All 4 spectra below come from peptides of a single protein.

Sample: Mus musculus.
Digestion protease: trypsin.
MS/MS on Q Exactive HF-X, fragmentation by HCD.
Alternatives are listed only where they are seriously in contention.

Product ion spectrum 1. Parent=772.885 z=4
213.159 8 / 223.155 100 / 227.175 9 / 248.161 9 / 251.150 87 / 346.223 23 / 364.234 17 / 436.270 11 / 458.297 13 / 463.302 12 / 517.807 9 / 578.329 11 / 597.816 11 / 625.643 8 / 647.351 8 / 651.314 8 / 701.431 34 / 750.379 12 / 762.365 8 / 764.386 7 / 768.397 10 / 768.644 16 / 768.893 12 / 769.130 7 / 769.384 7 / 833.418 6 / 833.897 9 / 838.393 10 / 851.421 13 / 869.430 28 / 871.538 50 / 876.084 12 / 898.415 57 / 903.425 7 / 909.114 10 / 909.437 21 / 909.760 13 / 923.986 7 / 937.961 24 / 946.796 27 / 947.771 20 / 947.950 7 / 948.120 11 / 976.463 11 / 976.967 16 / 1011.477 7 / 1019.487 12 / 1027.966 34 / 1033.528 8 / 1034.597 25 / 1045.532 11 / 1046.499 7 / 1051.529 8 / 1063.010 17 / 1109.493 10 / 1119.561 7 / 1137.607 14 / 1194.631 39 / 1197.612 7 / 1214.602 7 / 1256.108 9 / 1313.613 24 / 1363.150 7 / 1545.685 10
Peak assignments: y2 (248.161), y4 (458.297), y6 (701.431), y8 (871.538), y8(2+) (436.270), y9 (1034.597), y9(2+) (517.807), y10 (1137.607), y11 (1194.631), y11(2+) (597.816), y12(2+) (647.351), y17(2+) (869.430), y18(2+) (937.961), y18(3+) (625.643), y19(2+) (1019.487), y20(2+) (1063.010), y21(2+) (1119.561), y24(2+) (1256.108), y25(2+) (1313.613), y25(3+) (876.084), y26(2+) (1363.150), y27(3+) (946.796), b2 (251.150), b3 (364.234), b4 (463.302), b5 (578.329), b7 (750.379), b8 (851.421), b10 (1051.529), b11 (1214.602), b16(2+) (833.897), b17(2+) (898.415), b18(2+) (947.950), b19(2+) (976.463), b19(3+) (651.314), b20(2+) (1027.966), b21(2+) (1109.493), b3-H2O (346.223), b8-H2O (833.418), b10-H2O (1033.528), a2 (223.155), internal LV (213.159), internal IL (227.175), b19(2+) iso1 (976.967)
Proposed sequence: HILVDGDTLSYHGNSGEVGCYVASRPLTK, near certain, 99%

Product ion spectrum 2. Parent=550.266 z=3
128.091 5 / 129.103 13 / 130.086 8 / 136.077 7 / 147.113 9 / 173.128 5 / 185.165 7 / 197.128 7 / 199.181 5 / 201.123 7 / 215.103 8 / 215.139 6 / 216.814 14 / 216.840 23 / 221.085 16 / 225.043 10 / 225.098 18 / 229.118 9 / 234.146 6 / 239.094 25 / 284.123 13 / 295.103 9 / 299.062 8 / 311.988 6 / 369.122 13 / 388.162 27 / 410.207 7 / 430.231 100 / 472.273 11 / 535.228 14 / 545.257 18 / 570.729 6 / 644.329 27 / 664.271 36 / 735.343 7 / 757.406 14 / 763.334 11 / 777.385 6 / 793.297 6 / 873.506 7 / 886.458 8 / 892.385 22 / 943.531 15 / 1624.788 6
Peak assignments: y1 (147.113), y4 (430.231), y5 (545.257), y6 (644.329), y7 (757.406), y8 (886.458), b2 (225.098), b3 (388.162), b4 (535.228), b5 (664.271), b6 (763.334), b7 (892.385), y1-H2O (129.103), y1-NH3 (130.086), a6 (735.343), internal EV-CO (201.123), internal VD (215.103), internal EV (229.118), internal PGE (284.123), immonium Y (136.077)
Proposed sequence: SHYFEVEIVDPGEK, near certain, 99%

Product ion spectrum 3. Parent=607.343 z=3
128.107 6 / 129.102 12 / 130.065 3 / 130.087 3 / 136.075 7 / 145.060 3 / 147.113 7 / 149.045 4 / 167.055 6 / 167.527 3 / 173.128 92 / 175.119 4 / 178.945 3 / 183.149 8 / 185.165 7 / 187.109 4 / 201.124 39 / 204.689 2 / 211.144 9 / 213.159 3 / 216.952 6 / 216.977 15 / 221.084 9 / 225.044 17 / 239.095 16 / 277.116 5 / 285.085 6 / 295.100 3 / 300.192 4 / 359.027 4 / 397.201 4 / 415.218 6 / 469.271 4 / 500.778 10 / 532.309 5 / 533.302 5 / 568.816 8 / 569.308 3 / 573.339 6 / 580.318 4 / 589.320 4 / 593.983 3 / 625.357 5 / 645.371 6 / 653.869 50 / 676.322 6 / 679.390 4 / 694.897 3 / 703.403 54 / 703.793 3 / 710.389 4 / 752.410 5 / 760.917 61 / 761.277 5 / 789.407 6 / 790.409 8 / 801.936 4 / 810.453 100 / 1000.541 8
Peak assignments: y1 (175.119), y5 (573.339), y6 (710.389), y8(2+) (469.271), y9(2+) (533.302), y10(2+) (568.816), y11(2+) (625.357), y12(2+) (653.869), y13(2+) (703.403), y14(2+) (760.917), y15(2+) (810.453), b2 (201.124), b3 (300.192), b4 (415.218), y13-NH3(2+) (694.897), y14-NH3(2+) (752.410), y15-NH3(2+) (801.936), b4-H2O (397.201), a2 (173.128), internal PL-CO (183.149), internal IV-CO (185.165), internal PL (211.144), internal IV (213.159)
Proposed sequence: SIVDVGLAQARHPLSTR, near certain, 99%

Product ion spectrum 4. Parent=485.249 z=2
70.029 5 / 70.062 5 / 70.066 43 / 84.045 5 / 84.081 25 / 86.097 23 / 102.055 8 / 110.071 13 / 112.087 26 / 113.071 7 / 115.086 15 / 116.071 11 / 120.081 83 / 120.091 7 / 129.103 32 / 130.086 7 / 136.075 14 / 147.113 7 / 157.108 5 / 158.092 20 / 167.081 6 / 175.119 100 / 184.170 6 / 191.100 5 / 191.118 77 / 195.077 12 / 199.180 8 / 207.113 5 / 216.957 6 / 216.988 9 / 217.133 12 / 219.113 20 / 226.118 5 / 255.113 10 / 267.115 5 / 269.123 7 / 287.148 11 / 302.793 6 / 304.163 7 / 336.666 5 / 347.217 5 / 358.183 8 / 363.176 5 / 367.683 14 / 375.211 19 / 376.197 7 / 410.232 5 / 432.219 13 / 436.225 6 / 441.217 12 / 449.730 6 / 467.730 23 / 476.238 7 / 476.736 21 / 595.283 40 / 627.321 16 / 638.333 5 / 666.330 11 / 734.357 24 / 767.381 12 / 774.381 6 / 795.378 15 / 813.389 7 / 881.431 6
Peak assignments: y1 (175.119), y2 (304.163), y3 (432.219), y4 (595.283), y5(2+) (376.197), y6(2+) (449.730), b2 (219.113), b3 (375.211), b5 (666.330), b6 (795.378), y1-H2O (157.108), y1-NH3 (158.092), y5-NH3 (734.357), y5-NH3(2+) (367.683), y6-NH3 (881.431), y6-NH3(2+) (441.217), b3-NH3 (358.183), a2 (191.118), a3 (347.217), a6 (767.381), precursor-H2O(2+) (476.238), precursor-NH3(2+) (476.736), immonium E-H2O (84.045), immonium E (102.055), immonium R-NH3 (112.087), immonium F (120.081), immonium Y (136.075)
Proposed sequence: AFRYQER, near certain, 99%

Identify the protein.
SPRY domain containing 3 (Spryd3, E9Q9B3).

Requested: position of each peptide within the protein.
AFRYQER (39-45), HILVDGDTLSYHGNSGEVGCYVASRPLTK (48-76), SIVDVGLAQARHPLSTR (241-257), SHYFEVEIVDPGEK (258-271).

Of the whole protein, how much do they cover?
Residues covered: 67; residues in the protein: 442; coverage: 15%.